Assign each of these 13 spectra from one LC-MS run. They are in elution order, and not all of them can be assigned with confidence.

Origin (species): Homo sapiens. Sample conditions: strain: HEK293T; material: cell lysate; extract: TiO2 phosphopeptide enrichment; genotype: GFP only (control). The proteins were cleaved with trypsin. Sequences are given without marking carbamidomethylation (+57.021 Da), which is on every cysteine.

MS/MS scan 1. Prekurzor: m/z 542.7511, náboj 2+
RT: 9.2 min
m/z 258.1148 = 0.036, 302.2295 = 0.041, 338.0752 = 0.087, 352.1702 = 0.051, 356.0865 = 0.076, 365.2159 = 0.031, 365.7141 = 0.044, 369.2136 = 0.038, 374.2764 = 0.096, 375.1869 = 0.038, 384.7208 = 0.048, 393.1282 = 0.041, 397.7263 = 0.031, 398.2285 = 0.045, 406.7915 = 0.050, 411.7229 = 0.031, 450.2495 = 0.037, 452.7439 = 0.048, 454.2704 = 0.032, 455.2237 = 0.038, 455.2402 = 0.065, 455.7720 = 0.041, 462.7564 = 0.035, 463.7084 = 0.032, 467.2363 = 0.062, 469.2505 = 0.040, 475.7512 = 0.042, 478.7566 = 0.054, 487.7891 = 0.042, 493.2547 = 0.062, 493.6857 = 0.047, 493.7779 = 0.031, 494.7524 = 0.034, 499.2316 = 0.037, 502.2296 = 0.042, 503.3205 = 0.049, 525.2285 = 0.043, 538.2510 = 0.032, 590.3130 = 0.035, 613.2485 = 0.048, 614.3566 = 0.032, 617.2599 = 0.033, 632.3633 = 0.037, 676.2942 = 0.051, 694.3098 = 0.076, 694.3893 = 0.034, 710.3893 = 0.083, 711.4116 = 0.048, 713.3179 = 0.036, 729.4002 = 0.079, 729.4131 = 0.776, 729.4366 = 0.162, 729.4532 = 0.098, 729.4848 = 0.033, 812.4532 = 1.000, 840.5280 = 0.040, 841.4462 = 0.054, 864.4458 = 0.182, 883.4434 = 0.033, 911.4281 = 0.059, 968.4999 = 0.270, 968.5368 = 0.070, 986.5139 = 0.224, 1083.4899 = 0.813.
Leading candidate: SST(+79.97)PEEVKK (70%) / SS(+79.97)TPEEVKK (25%)
These differ only in where the modification sits.
Precursor neutral mass: 1083.488 Da
Marked peaks (best match): 338.08 is b3-H2O; 356.09 is b3; 365.22 is y6++; 374.28 is y3; 450.25 is y8-H3PO4++; 499.23 is y8++; 503.32 is y4; 613.25 is b6-H3PO4; 614.36 is y5-H2O; 632.36 is y5; 711.41 is y6-H2O; 729.41 is y6; 812.45 is y7-H3PO4

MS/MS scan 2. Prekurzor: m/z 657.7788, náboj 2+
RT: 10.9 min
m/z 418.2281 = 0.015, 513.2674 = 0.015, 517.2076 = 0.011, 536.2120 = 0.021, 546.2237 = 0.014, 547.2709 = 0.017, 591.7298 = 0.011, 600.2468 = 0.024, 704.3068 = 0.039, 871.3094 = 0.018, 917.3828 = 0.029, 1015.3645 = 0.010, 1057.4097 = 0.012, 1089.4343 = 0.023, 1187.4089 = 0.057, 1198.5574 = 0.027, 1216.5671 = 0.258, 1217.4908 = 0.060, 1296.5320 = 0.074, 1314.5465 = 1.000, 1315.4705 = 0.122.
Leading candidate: KESVS(+79.97)PEDSEK (90%)
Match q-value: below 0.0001 | Precursor neutral mass: 1313.543 Da
Marked peaks: 513.27 is b5-H3PO4; 704.31 is y6; 871.31 is y7; 1057.41 is y9; 1314.55 is prec

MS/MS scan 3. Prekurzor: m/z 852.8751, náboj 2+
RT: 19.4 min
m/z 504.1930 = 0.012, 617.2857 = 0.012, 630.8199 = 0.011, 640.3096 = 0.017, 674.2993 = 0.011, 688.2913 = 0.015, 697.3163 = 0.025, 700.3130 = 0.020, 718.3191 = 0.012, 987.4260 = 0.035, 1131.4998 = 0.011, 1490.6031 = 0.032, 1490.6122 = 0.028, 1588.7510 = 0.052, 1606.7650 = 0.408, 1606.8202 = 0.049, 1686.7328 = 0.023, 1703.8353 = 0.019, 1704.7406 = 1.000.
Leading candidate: TLDTGETPSETKMS(+79.97)K (55%) / TLDTGETPSET(+79.97)KMSK (30%)
These differ only in where the modification sits.
Precursor neutral mass: 1703.736 Da
Marked peaks (best match): 617.29 is b6; 674.30 is y5; 688.29 is y12++; 700.31 is b7-H2O; 718.32 is b7; 987.43 is y8; 1490.61 is y13; 1704.74 is prec

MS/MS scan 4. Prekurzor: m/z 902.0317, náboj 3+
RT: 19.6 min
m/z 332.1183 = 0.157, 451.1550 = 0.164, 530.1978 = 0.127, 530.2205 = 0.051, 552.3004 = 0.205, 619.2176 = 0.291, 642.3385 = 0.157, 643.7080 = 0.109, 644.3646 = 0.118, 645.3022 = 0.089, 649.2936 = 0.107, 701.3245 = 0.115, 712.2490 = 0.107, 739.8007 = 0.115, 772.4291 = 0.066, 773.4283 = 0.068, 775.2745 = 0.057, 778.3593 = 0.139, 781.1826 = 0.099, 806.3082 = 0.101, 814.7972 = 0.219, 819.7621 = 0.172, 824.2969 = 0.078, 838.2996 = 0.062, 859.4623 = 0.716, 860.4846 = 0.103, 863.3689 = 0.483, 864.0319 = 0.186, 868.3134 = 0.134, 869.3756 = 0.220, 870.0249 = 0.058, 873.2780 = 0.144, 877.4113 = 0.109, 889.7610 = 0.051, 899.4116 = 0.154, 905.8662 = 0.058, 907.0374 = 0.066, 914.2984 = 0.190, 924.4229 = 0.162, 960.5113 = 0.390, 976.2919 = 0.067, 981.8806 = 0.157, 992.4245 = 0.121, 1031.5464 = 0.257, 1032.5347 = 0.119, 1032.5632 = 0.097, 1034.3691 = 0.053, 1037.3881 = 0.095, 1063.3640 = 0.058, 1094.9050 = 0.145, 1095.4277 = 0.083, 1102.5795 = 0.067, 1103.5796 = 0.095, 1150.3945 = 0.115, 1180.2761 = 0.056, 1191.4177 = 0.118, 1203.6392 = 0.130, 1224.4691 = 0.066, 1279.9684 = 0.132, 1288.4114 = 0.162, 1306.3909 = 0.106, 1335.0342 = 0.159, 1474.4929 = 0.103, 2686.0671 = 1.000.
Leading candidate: MAEESSSSS(+79.97)SSSS(+79.97)PTAATSQQQQLK (10%) / MAEES(+79.97)SSSSSSSS(+79.97)PTAATSQQQQLK (10%) / MAEESSSSS(+79.97)SSS(+79.97)SPTAATSQQQQLK (5%) / MAEESSSSSSSS(+79.97)S(+79.97)PTAATSQQQQLK (5%)
These differ only in where the modification sits.
Precursor neutral mass: 2703.073 Da
Marked peaks (best match): 530.20 is b5-H2O; 642.34 is y12-NH3++; 644.36 is y5; 772.43 is y6; 859.46 is y7; 869.38 is prec-H3PO4+++; 899.41 is y17-H3PO4++; 960.51 is y8; 976.29 is b9; 1031.55 is y9; 1102.58 is y10; 1203.64 is y11; 1306.39 is b13-H3PO4

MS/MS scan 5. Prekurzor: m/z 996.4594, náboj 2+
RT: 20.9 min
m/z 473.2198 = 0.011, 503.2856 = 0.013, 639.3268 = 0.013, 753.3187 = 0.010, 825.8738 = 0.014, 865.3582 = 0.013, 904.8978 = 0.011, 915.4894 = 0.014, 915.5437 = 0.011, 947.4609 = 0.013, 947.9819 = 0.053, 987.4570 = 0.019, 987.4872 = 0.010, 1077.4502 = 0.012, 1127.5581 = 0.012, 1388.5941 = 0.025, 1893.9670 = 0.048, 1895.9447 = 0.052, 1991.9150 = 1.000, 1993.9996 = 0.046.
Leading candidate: IACKS(+79.97)PQPDPVDTPASTK (90%)
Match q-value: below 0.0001 | Precursor neutral mass: 1990.904 Da
Marked peaks: 503.29 is y5; 639.33 is b6-H3PO4; 865.36 is b7; 915.49 is y9; 947.46 is prec-H3PO4++; 987.46 is prec-H2O++; 1077.45 is b9; 1127.56 is y11; 1388.59 is b12; 1991.92 is prec

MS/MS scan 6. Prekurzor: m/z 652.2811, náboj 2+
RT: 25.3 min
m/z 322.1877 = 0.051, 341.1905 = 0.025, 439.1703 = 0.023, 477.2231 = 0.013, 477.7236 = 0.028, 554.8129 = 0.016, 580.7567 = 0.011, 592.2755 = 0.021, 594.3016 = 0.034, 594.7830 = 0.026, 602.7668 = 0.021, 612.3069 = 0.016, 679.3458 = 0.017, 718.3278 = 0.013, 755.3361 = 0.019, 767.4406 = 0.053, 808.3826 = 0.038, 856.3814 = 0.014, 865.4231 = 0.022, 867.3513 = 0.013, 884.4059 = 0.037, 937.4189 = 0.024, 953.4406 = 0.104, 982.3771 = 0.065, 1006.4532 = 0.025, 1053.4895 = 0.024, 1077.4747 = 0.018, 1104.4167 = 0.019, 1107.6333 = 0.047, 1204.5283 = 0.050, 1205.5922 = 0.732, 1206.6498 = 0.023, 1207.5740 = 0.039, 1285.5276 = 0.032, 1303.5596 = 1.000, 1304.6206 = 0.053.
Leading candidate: KAS(+79.97)EEIEDFR (90%)
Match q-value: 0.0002 | Precursor neutral mass: 1302.548 Da
Marked peaks: 322.19 is y2; 679.35 is y5; 808.38 is y6; 867.35 is b7; 884.41 is b8-H3PO4; 937.42 is y7; 982.38 is b8; 1006.45 is y8-H3PO4; 1077.47 is y9-H3PO4; 1104.42 is y8; 1303.56 is prec

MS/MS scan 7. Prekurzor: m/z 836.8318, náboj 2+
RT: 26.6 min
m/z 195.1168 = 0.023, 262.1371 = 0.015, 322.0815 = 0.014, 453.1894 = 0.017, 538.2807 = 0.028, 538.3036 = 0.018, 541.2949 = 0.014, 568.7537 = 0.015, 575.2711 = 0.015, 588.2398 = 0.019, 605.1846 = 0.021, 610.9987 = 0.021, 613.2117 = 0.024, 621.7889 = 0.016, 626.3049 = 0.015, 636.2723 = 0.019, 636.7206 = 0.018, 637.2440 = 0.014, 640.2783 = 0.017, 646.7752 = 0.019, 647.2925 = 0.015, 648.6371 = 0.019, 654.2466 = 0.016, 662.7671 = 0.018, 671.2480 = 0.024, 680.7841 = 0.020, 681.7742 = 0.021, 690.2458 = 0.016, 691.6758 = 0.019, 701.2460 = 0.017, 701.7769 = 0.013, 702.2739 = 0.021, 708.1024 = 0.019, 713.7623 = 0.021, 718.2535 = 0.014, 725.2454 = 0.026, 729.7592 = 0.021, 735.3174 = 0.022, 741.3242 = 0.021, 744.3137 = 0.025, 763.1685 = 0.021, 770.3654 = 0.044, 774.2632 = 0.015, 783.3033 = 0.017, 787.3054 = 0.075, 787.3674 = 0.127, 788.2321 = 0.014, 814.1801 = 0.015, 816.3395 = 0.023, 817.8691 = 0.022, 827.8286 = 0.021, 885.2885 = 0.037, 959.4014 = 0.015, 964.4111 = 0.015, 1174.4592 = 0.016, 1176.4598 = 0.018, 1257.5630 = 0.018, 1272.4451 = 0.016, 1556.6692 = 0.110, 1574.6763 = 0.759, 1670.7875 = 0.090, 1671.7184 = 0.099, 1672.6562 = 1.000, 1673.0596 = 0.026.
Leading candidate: LTWHSYPS(+79.97)EDDDK (90%)
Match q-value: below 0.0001 | Precursor neutral mass: 1671.649 Da
Marked peaks: 262.14 is y2; 538.28 is b4; 636.72 is y10++; 680.78 is y11-H3PO4++; 690.25 is y6-H3PO4; 729.76 is y11++; 770.37 is b6-H2O; 787.31 is y7-H3PO4; 788.23 is y6; 827.83 is prec-H2O++; 885.29 is y7; 1174.46 is y10-H3PO4; 1272.45 is y10; 1672.66 is prec

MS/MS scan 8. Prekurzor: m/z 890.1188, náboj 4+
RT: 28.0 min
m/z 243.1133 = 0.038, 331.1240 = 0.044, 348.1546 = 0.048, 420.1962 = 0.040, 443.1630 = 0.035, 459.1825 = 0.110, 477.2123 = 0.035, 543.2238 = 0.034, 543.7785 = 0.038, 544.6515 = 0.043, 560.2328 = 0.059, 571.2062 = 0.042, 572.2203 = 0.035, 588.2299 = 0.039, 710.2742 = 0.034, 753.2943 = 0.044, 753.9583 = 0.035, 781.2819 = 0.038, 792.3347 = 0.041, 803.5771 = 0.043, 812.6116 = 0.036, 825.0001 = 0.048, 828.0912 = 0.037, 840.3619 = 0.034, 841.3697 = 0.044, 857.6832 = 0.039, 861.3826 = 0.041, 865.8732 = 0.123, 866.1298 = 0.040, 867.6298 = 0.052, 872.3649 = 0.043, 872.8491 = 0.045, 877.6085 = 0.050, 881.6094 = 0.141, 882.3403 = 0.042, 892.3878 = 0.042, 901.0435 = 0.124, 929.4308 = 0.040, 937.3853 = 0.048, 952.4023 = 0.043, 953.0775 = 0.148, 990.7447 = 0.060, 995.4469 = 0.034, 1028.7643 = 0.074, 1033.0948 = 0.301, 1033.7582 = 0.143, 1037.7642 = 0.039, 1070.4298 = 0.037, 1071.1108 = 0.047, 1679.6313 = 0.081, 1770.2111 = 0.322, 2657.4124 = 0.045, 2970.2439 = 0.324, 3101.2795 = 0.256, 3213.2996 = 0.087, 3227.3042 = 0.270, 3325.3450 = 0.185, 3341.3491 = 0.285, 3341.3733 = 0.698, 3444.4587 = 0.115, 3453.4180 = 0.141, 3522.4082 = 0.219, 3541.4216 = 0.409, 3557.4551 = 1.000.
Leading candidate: DTNQEDGVIISEHGEDEMDMES(+79.97)EKEEEKPK (35%) / DTNQEDGVIIS(+79.97)EHGEDEMDMESEKEEEKPK (25%)
These differ only in where the modification sits.
Precursor neutral mass: 3556.446 Da
Marked peaks (best match): 331.12 is b3; 459.18 is b4; 560.23 is a5; 588.23 is b5; 952.40 is y24+++; 990.74 is y25+++; 1033.76 is y26+++; 2970.24 is y25; 3227.30 is y27; 3341.37 is y28; 3557.46 is prec

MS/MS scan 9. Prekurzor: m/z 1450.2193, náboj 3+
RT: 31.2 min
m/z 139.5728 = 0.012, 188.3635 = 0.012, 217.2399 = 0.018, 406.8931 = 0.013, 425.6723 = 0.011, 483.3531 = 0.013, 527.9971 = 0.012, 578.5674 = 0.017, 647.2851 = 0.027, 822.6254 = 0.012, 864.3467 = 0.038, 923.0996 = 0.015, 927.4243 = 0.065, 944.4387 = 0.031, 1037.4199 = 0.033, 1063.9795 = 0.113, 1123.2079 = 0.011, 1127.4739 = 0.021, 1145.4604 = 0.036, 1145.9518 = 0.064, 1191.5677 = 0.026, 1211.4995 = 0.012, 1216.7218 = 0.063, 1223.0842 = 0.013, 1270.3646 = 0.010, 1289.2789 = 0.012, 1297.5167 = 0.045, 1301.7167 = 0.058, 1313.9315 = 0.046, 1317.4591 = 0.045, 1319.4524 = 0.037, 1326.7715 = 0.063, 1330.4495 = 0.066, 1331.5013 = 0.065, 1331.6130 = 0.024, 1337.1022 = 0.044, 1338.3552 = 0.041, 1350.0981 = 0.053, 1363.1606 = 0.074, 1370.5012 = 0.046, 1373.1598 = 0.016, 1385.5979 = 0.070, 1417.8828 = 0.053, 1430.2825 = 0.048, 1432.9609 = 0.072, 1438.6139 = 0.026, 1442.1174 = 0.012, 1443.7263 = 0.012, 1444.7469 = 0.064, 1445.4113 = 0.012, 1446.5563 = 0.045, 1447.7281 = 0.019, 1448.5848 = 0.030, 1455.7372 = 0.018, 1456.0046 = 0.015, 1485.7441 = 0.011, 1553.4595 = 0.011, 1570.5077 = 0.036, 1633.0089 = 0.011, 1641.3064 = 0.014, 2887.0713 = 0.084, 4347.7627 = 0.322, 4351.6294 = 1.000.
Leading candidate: DLHDDDEDEEMLETADGESMNTEESNQGST(+79.97)PSDQQQNK (30%) / DLHDDDEDEEMLETADGESMNTEESNQGS(+79.97)TPSDQQQNK (15%) / DLHDDDEDEEMLETADGESMNTEES(+79.97)NQGSTPSDQQQNK (5%)
These differ only in where the modification sits.
Precursor neutral mass: 4347.636 Da
Marked peaks (best match): 864.35 is y15++; 927.42 is y8-NH3; 944.44 is y8; 1145.46 is y20++; 1331.50 is y24++; 1446.56 is y26++

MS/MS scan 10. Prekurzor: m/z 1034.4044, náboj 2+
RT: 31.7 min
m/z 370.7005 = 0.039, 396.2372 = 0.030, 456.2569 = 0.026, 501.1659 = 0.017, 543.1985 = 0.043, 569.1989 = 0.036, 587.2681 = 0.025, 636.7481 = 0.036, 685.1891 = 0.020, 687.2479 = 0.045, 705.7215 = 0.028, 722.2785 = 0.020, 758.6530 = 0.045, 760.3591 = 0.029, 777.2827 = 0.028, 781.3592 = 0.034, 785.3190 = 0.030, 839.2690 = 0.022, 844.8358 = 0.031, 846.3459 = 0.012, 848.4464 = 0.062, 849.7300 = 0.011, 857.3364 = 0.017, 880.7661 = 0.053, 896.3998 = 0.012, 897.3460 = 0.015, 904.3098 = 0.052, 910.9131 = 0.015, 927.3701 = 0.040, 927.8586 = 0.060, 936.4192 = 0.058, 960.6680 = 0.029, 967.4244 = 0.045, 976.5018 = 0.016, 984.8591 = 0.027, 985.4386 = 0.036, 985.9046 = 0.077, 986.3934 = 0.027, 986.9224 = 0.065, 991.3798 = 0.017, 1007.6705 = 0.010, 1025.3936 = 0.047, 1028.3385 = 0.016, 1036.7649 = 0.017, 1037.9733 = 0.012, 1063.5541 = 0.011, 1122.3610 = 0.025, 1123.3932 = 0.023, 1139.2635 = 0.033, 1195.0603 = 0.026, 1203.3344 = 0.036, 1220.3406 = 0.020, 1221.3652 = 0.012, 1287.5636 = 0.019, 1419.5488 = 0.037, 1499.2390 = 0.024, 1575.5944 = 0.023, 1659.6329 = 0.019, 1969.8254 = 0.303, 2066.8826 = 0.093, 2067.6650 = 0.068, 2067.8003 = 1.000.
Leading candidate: SQDADS(+79.97)PGS(+79.97)SGAPENLTFK (30%) / S(+79.97)QDADSPGS(+79.97)SGAPENLTFK (25%) / SQDADS(+79.97)PGSS(+79.97)GAPENLTFK (15%) / S(+79.97)QDADS(+79.97)PGSSGAPENLTFK (10%)
These differ only in where the modification sits.
Precursor neutral mass: 2066.794 Da
Marked peaks (best match): 848.45 is y7; 976.50 is y9; 1025.39 is prec-H2O++; 1122.36 is b12-H3PO4; 1203.33 is b12-NH3; 1220.34 is b12; 1287.56 is y12; 1575.59 is b16-H3PO4

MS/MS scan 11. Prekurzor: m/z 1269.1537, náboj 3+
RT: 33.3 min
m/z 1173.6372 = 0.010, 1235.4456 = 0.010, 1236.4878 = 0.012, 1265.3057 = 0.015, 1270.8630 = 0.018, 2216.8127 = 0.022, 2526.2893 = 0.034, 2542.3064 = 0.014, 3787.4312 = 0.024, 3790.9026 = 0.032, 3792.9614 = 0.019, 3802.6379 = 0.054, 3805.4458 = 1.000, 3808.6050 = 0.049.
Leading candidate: GEKEEEEEEEEEINIYAVTEEES(+79.97)DEEGS(+79.97)QEK (20%) / GEKEEEEEEEEEINIYAVT(+79.97)EEESDEEGS(+79.97)QEK (10%) / GEKEEEEEEEEEINIYAVT(+79.97)EEES(+79.97)DEEGSQEK (10%) / GEKEEEEEEEEEINIY(+79.97)AVTEEES(+79.97)DEEGSQEK (5%)
These differ only in where the modification sits.
Precursor neutral mass: 3804.439 Da
Marked peaks (best match): 1236.49 is prec-H3PO4+++; 2216.81 is y18; 3805.45 is prec

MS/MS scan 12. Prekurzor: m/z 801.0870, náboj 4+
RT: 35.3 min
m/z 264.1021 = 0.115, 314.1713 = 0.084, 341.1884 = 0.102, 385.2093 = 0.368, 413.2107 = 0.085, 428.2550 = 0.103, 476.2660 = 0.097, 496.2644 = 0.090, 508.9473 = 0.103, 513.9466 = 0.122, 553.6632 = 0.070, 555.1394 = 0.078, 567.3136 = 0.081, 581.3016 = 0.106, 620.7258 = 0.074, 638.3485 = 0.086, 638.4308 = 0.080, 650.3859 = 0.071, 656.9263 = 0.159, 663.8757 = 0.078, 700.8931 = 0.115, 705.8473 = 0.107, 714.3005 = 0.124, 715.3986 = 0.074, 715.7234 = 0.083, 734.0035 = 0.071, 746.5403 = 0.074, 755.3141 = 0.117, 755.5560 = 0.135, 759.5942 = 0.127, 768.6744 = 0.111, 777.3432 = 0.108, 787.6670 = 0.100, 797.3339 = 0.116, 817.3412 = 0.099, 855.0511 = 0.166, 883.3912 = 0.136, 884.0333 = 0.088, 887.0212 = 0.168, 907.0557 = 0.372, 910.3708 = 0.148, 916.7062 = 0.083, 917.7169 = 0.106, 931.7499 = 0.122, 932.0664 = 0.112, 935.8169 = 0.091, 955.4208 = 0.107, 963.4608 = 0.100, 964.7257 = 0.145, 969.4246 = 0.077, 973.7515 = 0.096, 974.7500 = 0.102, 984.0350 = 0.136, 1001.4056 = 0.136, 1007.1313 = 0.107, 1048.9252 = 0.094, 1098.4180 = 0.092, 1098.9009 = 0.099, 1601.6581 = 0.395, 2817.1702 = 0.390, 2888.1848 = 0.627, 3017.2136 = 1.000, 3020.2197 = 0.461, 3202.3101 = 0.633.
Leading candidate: ALEAAS(+79.97)LSQHPPSLCIS(+79.97)DSEEEEEERK (15%) / ALEAASLS(+79.97)QHPPSLCIS(+79.97)DSEEEEEERK (10%) / ALEAASLSQHPPS(+79.97)LCIS(+79.97)DSEEEEEERK (5%) / ALEAASLSQHPPSLCIS(+79.97)DS(+79.97)EEEEEERK (5%)
These differ only in where the modification sits.
Precursor neutral mass: 3200.319 Da
Marked peaks (best match): 314.17 is b3; 385.21 is b4; 638.35 is b7-H3PO4; 1048.93 is y17-NH3++; 2817.17 is y23; 2888.18 is y24; 3017.21 is y25

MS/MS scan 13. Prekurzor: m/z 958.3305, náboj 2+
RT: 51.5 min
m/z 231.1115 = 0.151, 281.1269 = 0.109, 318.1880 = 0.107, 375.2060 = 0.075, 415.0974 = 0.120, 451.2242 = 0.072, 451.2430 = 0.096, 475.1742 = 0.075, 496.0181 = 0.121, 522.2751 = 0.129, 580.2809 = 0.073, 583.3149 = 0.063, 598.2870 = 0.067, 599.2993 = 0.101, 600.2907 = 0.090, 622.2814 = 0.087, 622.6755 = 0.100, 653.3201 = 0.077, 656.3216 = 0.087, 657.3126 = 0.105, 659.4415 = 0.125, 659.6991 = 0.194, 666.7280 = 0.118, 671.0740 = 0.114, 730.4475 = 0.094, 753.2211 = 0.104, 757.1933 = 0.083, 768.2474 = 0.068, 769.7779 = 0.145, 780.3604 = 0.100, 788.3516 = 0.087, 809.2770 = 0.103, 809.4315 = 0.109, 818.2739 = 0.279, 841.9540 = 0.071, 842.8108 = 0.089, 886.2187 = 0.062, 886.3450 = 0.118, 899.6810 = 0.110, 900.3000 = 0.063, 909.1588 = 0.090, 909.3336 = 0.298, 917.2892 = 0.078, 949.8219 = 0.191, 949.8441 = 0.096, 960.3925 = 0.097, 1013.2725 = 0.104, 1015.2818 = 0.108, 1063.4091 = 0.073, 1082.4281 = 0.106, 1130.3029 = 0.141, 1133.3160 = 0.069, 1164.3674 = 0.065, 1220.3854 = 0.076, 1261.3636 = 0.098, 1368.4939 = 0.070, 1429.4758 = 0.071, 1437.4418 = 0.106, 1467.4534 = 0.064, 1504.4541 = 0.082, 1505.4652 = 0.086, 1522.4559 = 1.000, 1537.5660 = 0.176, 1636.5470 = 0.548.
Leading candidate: EESEES(+79.97)DEDMGFGLFD (85%) / EES(+79.97)EESDEDMGFGLFD (15%)
These differ only in where the modification sits.
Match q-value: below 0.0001 | Precursor neutral mass: 1914.646 Da
Marked peaks (best match): 375.21 is GFGL internal; 451.22 is y4; 475.17 is b4; 580.28 is y5-H2O; 598.29 is y5; 886.22 is b7; 909.33 is prec-H3PO4++; 917.29 is b8-H3PO4; 949.82 is prec-NH3++; 1015.28 is b8; 1130.30 is b9; 1220.39 is b11-H3PO4; 1261.36 is b10; 1504.45 is b13-H2O; 1505.47 is b13-H2O M+1; 1522.46 is b13; 1537.57 is b14-H3PO4